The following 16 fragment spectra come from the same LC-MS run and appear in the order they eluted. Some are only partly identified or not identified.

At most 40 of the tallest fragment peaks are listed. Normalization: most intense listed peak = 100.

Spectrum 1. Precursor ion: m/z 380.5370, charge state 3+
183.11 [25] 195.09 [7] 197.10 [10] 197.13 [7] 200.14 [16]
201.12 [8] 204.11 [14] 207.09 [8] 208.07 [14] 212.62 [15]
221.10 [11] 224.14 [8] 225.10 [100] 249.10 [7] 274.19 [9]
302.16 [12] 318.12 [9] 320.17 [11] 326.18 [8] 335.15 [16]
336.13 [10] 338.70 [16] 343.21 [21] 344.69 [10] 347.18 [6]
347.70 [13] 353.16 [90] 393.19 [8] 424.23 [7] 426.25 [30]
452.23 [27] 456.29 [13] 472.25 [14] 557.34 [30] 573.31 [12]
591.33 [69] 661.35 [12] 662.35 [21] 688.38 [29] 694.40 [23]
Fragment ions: y2 +VR at 274.19; y5 +FST[-18.0106] at 591.33; y6 +P at 688.38; y6^2 at 344.69; b2 +SH at 225.10; b3 +Q at 353.16; b4 +V at 452.23; y4-H2O at 426.25; y5-H2O at 573.31; b2-H2O at 207.09; b3-H2O at 335.15; b3-NH3 at 336.13; a2 at 197.10; a4 at 424.23; internal T[-18.0106]V at 183.11; internal VP at 197.13; internal QVPF at 472.25
Possible sequences: {"SHQVPFST[-18.0106]VR": "55%", "SHQVPFS[-18.0106]TVR": "30%"}
Protein match: Probable phosphoketolase (CT1524, Q8KCA0) | Species: Chlorobaculum tepidum

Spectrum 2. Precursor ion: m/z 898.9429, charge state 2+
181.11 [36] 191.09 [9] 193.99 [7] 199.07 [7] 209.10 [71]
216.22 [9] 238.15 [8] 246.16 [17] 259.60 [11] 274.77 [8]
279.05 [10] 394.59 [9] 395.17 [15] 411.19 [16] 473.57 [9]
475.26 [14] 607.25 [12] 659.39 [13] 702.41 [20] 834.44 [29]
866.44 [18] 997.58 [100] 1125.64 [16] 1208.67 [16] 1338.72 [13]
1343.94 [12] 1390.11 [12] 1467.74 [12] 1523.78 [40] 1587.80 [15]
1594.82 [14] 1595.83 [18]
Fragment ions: y5 at 475.26; y7 +LA at 659.39; y11 at 997.58; y12 +Q at 1125.64; b2 +HA at 209.10; b4 +GE at 395.17; y13-CH4SO at 1208.67; y16-CH4SO at 1523.78; y17-CH4SO at 1594.82; b2-H2O at 191.09; b6-CH4SO at 607.25; a2 at 181.11; precursor-CH4SO^2 at 866.44; y17-CH4SO M+1 at 1595.83
Possible sequences: {"HAGEEM[+15.9949]QPGALLAAAGTR picked at isotope +1": "90%"}
Formula: C74H122N24O26S | Calculated mass: 1794.8683 Da | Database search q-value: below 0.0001 | Protein match: Molybdopterin molybdenumtransferase (moeA, Q8KCT1) | Species: Chlorobaculum tepidum

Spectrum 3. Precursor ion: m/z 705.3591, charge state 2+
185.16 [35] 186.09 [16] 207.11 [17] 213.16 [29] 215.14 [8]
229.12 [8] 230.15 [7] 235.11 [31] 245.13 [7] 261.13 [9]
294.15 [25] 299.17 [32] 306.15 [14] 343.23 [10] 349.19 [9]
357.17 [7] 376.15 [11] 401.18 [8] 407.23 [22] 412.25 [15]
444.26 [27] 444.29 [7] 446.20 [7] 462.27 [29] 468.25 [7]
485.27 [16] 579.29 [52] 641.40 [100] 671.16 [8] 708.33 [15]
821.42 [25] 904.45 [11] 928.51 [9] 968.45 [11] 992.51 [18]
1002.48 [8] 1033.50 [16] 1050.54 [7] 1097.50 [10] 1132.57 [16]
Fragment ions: y5 at 579.29; y6 +E at 708.33; y7 +L at 821.42; y8 +M[+15.9949] at 968.45; y9 +E at 1097.50; b2 +VL at 213.16; y8-CH4SO at 904.45; y9-CH4SO at 1033.50; y10-CH4SO at 1132.57; a2 at 185.16; internal VEM[+15.9949] at 376.15
Possible sequences: {"VLVEM[+15.9949]LEPYSGR picked at isotope +1": "99%"}
Formula: C62H101N15O20S | Calculated mass: 1407.7068 Da | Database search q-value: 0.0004 | Protein match: site-specific DNA-methyltransferase (adenine-specific) (hsdM-1, Q8KEL3) | Species: Chlorobaculum tepidum

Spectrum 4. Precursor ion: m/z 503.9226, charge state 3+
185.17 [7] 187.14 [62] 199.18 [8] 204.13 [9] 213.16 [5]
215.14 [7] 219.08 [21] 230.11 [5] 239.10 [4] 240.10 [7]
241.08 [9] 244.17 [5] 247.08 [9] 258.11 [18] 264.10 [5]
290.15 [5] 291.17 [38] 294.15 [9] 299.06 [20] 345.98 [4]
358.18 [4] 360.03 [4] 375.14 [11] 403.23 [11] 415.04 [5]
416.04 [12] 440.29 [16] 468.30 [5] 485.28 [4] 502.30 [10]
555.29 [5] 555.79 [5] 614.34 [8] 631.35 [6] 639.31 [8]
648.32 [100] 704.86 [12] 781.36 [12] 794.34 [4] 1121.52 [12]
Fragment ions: y2 +DR at 290.15; y3 +L at 403.23; y4 +V at 502.30; y5 +E at 631.35; y12^2 at 648.32; y13^2 +L at 704.86; b2 +TL at 215.14; y4-NH3 at 485.28; y12-H2O^2 at 639.31; a2 at 187.14; a3 at 244.17; internal VL-CO at 185.17; internal VL at 213.16; internal ASA at 230.11
Possible sequences: {"TLGENIASAEVLDR plus a sodium ion in place of a proton (+21.982 Da), site not determined": "40%", "anything else": "60%"}

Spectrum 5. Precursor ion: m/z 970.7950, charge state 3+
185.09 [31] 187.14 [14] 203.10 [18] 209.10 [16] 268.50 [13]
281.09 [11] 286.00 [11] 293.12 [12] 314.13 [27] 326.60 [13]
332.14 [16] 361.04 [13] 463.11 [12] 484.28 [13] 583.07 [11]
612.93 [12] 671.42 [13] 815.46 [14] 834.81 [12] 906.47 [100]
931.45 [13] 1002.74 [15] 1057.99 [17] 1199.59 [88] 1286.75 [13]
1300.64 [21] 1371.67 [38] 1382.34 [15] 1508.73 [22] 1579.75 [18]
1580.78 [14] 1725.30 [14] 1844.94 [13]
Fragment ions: y10 at 1199.59; y11 +T at 1300.64; y12 +A at 1371.67; y13 +H at 1508.73; b2 +TT at 203.10; b3 +E at 332.14; y19-NH3^2 at 1057.99; b2-H2O at 185.09; b3-H2O at 314.13; internal AH at 209.10
Possible sequences: {"TTEFLWQEGHTAHATPEEAQEEVIR picked at isotope +1": "90%"}
Formula: C127H189N35O44 | Calculated mass: 2908.3628 Da | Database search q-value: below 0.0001 | Protein match: Proline--tRNA ligase (proS, Q8KCD1) | Species: Chlorobaculum tepidum

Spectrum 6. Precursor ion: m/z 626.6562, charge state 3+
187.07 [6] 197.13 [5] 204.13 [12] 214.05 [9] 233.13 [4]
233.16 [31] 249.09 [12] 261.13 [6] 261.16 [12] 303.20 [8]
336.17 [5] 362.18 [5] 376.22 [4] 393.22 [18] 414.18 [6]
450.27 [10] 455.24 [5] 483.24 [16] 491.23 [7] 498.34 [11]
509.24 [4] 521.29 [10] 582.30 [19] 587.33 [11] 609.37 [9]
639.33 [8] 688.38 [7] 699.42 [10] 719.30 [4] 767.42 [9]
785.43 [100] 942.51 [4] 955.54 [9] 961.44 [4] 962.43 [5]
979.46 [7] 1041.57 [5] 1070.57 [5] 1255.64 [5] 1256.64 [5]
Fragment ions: y2 +GK at 204.13; y3 +V at 303.20; y4 +F at 450.27; y5 +H at 587.33; y6 +T at 688.38; y7 +P at 785.43; y7^2 at 393.22; y9 +GI at 955.54; y10 +N[+0.9840] at 1070.57; b2 +LF at 261.16; b4 +TM[+15.9949] at 509.24; y7-H2O at 767.42; b4-H2O at 491.23; b9-H2O at 962.43; a2 at 233.16; internal GE at 187.07; internal M[+15.9949]L-CO at 233.13; internal TM[+15.9949] at 249.09; internal M[+15.9949]L at 261.13; internal PTH at 336.17; internal TM[+15.9949]L at 362.18; internal PTHF at 483.24; internal PTHFV at 582.30; internal PTHFVG at 639.33
Possible sequences: {"LFTM[+15.9949]LGEN[+0.9840]GIPTHFVGK": "75%", "LFTM[+15.9949]LGENGIPTHFVGK picked at isotope +1": "25%"}
Protein match: Phosphoribosylaminoimidazole-succinocarboxamide synthase (purC, Q8KDT4) | Species: Chlorobaculum tepidum

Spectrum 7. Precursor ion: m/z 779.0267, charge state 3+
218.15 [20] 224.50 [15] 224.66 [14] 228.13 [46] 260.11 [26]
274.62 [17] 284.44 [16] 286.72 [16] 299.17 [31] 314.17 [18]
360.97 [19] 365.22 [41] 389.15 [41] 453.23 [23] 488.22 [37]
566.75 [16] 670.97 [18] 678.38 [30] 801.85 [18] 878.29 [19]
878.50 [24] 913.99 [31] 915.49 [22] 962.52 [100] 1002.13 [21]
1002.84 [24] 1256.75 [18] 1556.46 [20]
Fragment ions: y2 +AK at 218.15; y3 +F at 365.22; y6 +EAL at 678.38; y8 +SL at 878.50; b2 +MQ at 260.11; b3 +E at 389.15; b4 +V at 488.22; internal LEA at 314.17
Possible sequences: {"MQEVYDANFENDSLEALFAK picked at isotope +1": "90%"}
Formula: C103H152N24O36S | Calculated mass: 2333.0522 Da | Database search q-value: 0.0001 | Protein match: Methylthioribose-1-phosphate isomerase (mtnA, Q8KBH1) | Species: Chlorobaculum tepidum

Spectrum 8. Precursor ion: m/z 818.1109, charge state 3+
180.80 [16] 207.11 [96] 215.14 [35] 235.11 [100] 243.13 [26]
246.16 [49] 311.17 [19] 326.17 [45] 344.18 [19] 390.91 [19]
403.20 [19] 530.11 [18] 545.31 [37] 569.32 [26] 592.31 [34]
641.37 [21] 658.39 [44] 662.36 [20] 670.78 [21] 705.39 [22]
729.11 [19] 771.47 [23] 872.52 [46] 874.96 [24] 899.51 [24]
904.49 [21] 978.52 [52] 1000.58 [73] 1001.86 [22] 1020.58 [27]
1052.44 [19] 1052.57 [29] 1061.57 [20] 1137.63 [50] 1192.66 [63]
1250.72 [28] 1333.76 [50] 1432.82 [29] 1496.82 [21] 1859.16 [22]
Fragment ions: y2 +AR at 246.16; y5 +GLE at 545.31; y6 +I at 658.39; y7 +I at 771.47; y8 +T at 872.52; y9 +Q at 1000.58; y10 +H at 1137.63; y10^2 at 569.32; y11 +L at 1250.72; y13 +VM[+15.9949] at 1496.82; y19^2 at 1052.57; b2 +YA at 235.11; y12-CH4SO at 1333.76; y13-CH4SO at 1432.82; y19-CH4SO^2 at 1020.58; a2 at 207.11; internal TI at 215.14; internal LE at 243.13
Possible sequences: {"YALGSVLNHVM[+15.9949]LHQTIIGLEAR picked at isotope +1": "98%"}
Formula: C109H179N31O31S | Calculated mass: 2450.3104 Da | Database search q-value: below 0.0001 | Protein match: Tryptophan synthase beta chain (trpB-2, Q8KFX8) | Species: Chlorobaculum tepidum

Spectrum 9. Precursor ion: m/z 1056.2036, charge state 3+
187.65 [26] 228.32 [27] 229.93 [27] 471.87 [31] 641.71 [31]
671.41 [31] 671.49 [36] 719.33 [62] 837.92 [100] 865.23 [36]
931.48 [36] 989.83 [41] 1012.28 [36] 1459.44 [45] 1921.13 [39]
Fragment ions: y8 at 719.33; y10 +VI at 931.48; y17^2 at 837.92
Possible sequences: {"FTLQLFN[+0.9840]KEGEALPPVEASYVIGADGANSK": "45%", "FTLQ[+0.9840]LFNKEGEALPPVEASYVIGADGANSK": "10%", "FTLQLFNKEGEALPPVEASYVIGADGANSK picked at isotope +1": "5%", "anything else": "40%"}

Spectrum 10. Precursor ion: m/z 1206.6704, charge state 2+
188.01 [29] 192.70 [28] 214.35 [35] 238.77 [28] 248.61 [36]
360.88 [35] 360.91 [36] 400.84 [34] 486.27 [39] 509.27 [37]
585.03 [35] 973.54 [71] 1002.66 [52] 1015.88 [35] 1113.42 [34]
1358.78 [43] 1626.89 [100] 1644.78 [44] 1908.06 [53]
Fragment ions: y8 at 973.54; y15 at 1626.89; y18 +PAI at 1908.06; b4-H2O at 486.27
Possible sequences: {"FDKLPAIGPDTVLAPIQPYLSR picked at isotope +1": "60%", "anything else": "40%"}

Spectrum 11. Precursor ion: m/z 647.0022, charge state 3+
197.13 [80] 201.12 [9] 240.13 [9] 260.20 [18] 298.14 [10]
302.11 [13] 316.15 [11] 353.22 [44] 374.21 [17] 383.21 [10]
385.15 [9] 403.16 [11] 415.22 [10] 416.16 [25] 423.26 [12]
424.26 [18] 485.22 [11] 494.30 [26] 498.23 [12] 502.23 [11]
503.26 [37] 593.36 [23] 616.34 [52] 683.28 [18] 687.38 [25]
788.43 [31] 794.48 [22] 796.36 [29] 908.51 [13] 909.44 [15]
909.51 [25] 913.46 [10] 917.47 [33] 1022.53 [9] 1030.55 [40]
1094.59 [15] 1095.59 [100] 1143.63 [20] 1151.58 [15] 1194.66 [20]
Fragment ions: y3 +QAR at 374.21; y4 +E at 503.26; y5 +L at 616.34; y6 +A at 687.38; y7 +T at 788.43; y8 +E at 917.47; y9 +L at 1030.55; y10 +I at 1143.63; y16^2 at 913.46; b7 at 796.36; b8 +I at 909.44; b9 +L at 1022.53; b10 +E at 1151.58; a3 at 240.13; internal LETA at 415.22; internal DYH at 416.16
Possible sequences: {"ID[-18.0106]GLDYHILETALEQAR": "45%", "IDGLD[-18.0106]YHILETALEQAR": "40%", "anything else": "15%"}
Protein match: Polyribonucleotide nucleotidyltransferase (pnp, Q8KBY3) | Species: Chlorobaculum tepidum

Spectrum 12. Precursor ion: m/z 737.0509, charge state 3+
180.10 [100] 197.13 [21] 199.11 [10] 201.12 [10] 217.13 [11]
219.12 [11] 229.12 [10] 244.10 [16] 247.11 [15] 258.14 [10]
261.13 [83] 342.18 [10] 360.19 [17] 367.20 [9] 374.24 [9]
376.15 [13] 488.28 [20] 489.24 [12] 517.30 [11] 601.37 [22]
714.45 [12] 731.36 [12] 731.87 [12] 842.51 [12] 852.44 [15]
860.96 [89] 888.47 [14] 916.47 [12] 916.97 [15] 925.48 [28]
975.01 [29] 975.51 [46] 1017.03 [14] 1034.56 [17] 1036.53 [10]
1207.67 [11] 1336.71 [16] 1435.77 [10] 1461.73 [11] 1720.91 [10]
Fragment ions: y3 +NIK at 374.24; y4 +N at 488.28; y5 +L at 601.37; y6 +I at 714.45; y7 +Q at 842.51; y10 +E[+21.9819]TI at 1207.67; y11 +E at 1336.71; y12 +V at 1435.77; y15 +PTS at 1720.91; y15^2 at 860.96; y16^2 +E at 925.48; y17^2 +V at 975.01; b2 +IM[+15.9949] at 261.13; b3 +V at 360.19; b4 +E at 489.24; y15-NH3^2 at 852.44; y16-H2O^2 at 916.47; y16-NH3^2 at 916.97; b2-CH4SO at 197.13; internal PT at 199.11; internal VE-CO at 201.12; internal M[+15.9949]V-CO at 219.12; internal VE at 229.12; internal M[+15.9949]V at 247.11; internal LNN at 342.18; internal M[+15.9949]VE at 376.15; y17^2 M+1 at 975.51
Possible sequences: {"IM[+15.9949]VEPTSVEETIQILNNIK and a sodium ion in place of a proton (+21.982 Da), position not fixed by the fragments": "90%"}
Protein match: ATP-dependent Clp protease, ATP-binding subunit ClpC (clpC, Q8KFX9) | Species: Chlorobaculum tepidum

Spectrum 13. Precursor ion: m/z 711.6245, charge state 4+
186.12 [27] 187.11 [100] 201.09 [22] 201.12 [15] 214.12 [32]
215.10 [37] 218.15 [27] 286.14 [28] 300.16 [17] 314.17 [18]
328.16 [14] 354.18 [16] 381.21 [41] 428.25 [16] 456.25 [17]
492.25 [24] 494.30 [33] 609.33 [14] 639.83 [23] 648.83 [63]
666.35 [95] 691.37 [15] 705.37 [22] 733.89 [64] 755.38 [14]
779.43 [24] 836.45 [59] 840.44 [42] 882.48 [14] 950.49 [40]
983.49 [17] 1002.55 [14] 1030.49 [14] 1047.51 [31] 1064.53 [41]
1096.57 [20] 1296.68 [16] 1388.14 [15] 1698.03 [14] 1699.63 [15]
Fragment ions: y2 +AK at 218.15; y3 +Y at 381.21; y4 +L at 494.30; y5 +D at 609.33; y6 +G at 666.35; y7 +L at 779.43; y8 +G at 836.45; y9 +N at 950.49; y10 +N at 1064.53; b2 +DV at 215.10; b9 at 983.49; b9^2 at 492.25; b10 +L at 1096.57; b12^2 +AE at 648.83; b13^2 +L at 705.37; b14^2 +G at 733.89; b16^2 +VN at 840.44; y2-NH3 at 201.12; y10-NH3 at 1047.51; b12-H2O^2 at 639.83; a2 at 187.11; internal VN-CO at 186.12; internal AE at 201.09; internal VN at 214.12; internal LGD at 286.14; internal ELG at 300.16; internal LAE at 314.17; internal NVN at 328.16
Possible sequences: {"DVFDKHGALLAELGVNVNNGLGDLYAK picked at isotope +1": "99%"}
Formula: C127H200N34O40 | Calculated mass: 2841.4661 Da | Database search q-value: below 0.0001 | Protein match: Isocitrate dehydrogenase [NADP] (icd, Q8KFH5) | Species: Chlorobaculum tepidum

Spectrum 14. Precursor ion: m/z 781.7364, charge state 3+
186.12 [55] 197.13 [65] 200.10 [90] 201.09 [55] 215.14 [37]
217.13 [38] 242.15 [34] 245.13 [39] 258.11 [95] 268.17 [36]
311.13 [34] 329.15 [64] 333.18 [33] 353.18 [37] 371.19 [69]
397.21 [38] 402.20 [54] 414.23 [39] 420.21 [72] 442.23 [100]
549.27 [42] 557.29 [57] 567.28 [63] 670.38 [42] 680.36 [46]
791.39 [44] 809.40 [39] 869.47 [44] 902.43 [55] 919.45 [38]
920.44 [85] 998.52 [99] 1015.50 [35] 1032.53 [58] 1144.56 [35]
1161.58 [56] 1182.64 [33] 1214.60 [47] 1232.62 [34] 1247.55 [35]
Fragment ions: y3 +GEK at 333.18; y4 +S at 420.21; y5 +F at 567.28; y6 +L at 680.36; y7 +E at 809.40; y8 +Q[-17.0265] at 920.44; y10 +QI at 1161.58; y11 +A at 1232.62; b3 +AGA at 200.10; b4 +E at 329.15; b5 +L at 442.23; b9 at 869.47; b10 +E at 998.52; b12 +LA at 1182.64; y4-H2O at 402.20; y5-H2O at 549.27; y7-H2O at 791.39; y8-H2O at 902.43; y9-H2O at 1015.50; y10-NH3 at 1144.56; y11-H2O at 1214.60; b4-H2O at 311.13; a5 at 414.23; internal GK at 186.12; internal AE at 201.09; internal QI at 242.15; internal GAE at 258.11; internal QIQ[-17.0265] at 353.18; internal GAEL at 371.19
Possible sequences: {"AGAELIGKEELAQIQ[-17.0265]ELFSGEK": "30%", "AGAELIGKEELAQ[-17.0265]IQELFSGEK": "10%", "anything else": "60%"}

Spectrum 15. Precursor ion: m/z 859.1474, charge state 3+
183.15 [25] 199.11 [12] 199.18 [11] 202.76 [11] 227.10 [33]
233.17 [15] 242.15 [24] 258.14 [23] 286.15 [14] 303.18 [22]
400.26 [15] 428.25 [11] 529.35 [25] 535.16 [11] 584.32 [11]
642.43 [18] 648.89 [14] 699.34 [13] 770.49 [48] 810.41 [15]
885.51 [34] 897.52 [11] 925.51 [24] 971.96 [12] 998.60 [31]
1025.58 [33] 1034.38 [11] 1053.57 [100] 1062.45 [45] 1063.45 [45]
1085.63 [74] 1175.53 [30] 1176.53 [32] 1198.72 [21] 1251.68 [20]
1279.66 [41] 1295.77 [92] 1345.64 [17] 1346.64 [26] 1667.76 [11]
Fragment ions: y2 +QR at 303.18; y4 +LL at 529.35; y5 +L at 642.43; y6 +Q at 770.49; y7 +D at 885.51; y8 +L at 998.60; y9 +S at 1085.63; y10 +L at 1198.72; y11 +P at 1295.77; b3 +GAL at 242.15; b9 at 925.51; b10 +Q at 1053.57; b12 +PE at 1279.66; y2-NH3 at 286.15; a9 at 897.52; a10 at 1025.58; a12 at 1251.68; internal PE-CO at 199.11; internal PE at 227.10
Possible sequences: {"GALLDLRDAQPEPLSLDQLLLQR picked at isotope +1": "99%"}
Formula: C113H192N32O36 | Calculated mass: 2573.4177 Da | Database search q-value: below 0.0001 | Protein match: Cyclase family protein (CT2269, Q8KA98) | Species: Chlorobaculum tepidum

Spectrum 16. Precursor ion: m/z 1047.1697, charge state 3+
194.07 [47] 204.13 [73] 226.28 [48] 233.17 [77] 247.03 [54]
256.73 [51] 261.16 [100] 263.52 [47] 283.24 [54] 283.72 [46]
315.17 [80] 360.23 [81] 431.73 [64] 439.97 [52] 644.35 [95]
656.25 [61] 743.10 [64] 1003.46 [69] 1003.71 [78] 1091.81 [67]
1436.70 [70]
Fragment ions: y2 +GK at 204.13; b2 +FL at 261.16; b3 +V at 360.23; b5 +FH at 644.35; b12 at 1436.70; y3-H2O at 315.17; a2 at 233.17
Possible sequences: {"FLVFHPAWGYFAHEYGLEQIAAEEEGK picked at isotope +1": "60%", "anything else": "40%"}

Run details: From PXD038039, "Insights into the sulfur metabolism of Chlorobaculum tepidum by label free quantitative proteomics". Material from Chlorobaculum tepidum TLS was analysed. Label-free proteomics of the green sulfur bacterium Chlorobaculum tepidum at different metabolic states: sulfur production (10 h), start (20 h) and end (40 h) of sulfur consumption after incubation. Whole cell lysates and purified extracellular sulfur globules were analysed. Sample conditions: material: whole cell lysate; time: 40 hours post incubation. Cleaved with trypsin. Acquired with HCD fragmentation.